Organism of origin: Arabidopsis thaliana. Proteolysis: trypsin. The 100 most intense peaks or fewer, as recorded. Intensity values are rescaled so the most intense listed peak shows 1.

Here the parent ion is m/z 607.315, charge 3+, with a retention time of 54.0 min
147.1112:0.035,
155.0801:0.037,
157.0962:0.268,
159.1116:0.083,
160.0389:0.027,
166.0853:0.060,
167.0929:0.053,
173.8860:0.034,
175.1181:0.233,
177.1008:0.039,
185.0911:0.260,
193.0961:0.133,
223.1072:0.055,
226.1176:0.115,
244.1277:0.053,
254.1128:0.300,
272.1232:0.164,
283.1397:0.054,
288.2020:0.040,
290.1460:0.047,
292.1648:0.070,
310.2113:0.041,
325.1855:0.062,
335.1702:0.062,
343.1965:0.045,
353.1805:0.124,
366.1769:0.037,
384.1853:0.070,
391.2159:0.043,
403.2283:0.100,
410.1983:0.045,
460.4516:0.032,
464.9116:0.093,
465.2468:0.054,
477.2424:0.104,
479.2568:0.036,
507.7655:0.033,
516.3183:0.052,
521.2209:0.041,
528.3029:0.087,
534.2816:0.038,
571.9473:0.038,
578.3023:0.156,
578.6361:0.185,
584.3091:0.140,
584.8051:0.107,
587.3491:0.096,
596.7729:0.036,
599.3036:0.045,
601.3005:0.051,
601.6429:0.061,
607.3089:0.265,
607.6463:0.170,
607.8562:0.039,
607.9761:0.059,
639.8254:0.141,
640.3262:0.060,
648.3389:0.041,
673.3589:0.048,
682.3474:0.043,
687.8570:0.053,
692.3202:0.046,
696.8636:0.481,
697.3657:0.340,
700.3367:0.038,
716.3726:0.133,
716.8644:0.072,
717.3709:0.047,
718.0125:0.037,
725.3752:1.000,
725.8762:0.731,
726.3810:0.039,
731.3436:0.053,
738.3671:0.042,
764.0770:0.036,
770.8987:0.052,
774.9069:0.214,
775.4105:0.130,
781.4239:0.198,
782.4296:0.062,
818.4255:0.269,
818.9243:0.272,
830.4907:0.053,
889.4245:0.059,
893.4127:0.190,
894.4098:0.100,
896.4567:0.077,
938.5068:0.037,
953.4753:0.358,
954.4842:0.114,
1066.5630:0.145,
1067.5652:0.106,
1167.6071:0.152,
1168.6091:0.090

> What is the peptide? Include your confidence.
SPSVGPQTLGDH[Carbamidomethyl]AILDR - very likely, 90%

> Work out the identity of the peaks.
175.1181 y1
290.1460 y2
403.2283 y3
516.3183 y4
587.3491 y5
781.4239 y6
391.2159 y6²⁺
896.4567 y7
953.4753 y8
477.2424 y8²⁺
1066.5630 y9
1167.6071 y10
584.3091 y10²⁺
648.3389 y11²⁺
696.8636 y12²⁺
725.3752 y13²⁺
774.9069 y14²⁺
818.4255 y15²⁺
578.3023 y16³⁺
185.0911 b2
272.1232 b3
639.8254 y11-NH3²⁺
687.8570 y12-H2O²⁺
716.3726 y13-H2O²⁺
716.8644 y13-NH3²⁺
254.1128 b3-H2O
353.1805 b4-H2O
410.1983 b5-H2O
157.0962 a2
244.1277 a3
601.6429 precursor-NH3³⁺
607.3089 precursor³⁺
155.0801 internal-GP
226.1176 internal-PQ
283.1397 internal-GPQ
325.1855 internal-QTL-H2O
343.1965 internal-QTL
384.1853 internal-GPQT
578.6361 y16³⁺ isotope
584.8051 y10²⁺ isotope
607.6463 precursor³⁺ isotope
607.9761 precursor³⁺ 2nd isotope
640.3262 y11-NH3²⁺ isotope
697.3657 y12²⁺ isotope
717.3709 y13-NH3²⁺ isotope
725.8762 y13²⁺ isotope
726.3810 y13²⁺ 2nd isotope
775.4105 y14²⁺ isotope
782.4296 y6 isotope
818.9243 y15²⁺ isotope
954.4842 y8 isotope
1067.5652 y9 isotope
1168.6091 y10 isotope